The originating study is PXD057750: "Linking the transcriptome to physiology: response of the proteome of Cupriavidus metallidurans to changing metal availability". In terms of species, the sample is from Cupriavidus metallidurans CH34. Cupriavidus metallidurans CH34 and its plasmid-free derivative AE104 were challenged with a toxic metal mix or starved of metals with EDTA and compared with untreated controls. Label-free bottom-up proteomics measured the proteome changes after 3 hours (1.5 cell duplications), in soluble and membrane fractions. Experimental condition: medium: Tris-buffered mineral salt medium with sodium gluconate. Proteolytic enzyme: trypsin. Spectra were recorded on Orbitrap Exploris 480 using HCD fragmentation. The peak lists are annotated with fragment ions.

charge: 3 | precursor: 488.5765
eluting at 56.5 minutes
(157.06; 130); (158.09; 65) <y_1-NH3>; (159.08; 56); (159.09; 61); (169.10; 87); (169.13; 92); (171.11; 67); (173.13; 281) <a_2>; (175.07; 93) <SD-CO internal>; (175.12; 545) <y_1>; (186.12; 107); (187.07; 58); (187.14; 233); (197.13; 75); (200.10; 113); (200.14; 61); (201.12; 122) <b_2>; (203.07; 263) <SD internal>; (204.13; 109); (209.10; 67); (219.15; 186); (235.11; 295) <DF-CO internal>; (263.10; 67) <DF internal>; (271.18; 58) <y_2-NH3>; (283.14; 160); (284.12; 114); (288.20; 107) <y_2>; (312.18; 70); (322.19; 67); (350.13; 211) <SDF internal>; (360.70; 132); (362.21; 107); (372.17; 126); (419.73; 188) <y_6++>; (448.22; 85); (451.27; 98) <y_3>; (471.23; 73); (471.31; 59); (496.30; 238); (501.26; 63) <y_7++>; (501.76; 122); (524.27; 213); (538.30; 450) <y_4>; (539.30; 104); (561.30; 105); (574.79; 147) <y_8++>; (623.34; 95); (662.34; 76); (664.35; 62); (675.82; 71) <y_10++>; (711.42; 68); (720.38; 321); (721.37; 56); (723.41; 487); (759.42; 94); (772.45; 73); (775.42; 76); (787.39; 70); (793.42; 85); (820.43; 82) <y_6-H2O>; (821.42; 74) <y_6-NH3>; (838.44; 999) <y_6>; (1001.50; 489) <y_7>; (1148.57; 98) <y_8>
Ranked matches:
  ISDFYNK[Carboxymethyl]SYIR [75%]
Neutral mass: 1462.708 Da